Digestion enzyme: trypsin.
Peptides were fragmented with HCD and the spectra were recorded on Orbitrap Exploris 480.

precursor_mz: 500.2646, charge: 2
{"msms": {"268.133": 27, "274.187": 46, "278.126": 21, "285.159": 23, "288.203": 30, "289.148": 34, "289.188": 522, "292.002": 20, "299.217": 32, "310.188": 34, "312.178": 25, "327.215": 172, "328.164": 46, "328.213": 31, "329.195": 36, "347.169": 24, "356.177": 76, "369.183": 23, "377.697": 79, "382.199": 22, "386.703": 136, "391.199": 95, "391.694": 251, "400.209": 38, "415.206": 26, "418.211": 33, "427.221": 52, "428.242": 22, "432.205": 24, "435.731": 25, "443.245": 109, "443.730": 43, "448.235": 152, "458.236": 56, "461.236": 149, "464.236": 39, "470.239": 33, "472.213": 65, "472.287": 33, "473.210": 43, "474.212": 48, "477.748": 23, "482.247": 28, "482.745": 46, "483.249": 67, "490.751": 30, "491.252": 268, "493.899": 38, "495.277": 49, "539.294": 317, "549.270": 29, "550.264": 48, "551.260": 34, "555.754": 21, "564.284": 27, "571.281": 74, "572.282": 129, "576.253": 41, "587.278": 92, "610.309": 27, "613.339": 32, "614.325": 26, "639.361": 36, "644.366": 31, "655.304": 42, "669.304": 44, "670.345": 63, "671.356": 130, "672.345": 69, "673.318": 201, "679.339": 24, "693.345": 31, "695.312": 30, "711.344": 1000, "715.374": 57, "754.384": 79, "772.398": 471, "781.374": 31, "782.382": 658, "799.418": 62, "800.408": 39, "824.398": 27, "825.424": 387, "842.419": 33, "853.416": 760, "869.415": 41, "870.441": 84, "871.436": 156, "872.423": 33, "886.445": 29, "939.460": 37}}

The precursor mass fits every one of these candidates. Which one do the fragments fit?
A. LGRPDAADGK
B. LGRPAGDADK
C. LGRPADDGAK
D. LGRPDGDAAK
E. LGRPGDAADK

D: LGRPDGDAAK.

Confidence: 99%
Peak annotations: b7+ (711.34); b9+ (853.42); b8+ (782.38); y3+ (289.19); a9+ (825.42); b5+ (539.29); b8++ (391.69); y7+ (673.32); b3+ (327.22); y5+ (461.24); a8+ (754.38); b7++ (356.18); y9++ (443.73); y7-H2O+ (655.30); y9-NH3+ (869.42); b3-NH3+ (310.19); b9-H2O++ (418.21); a3+ (299.22); y9+ (886.45); b7-H2O++ (347.17)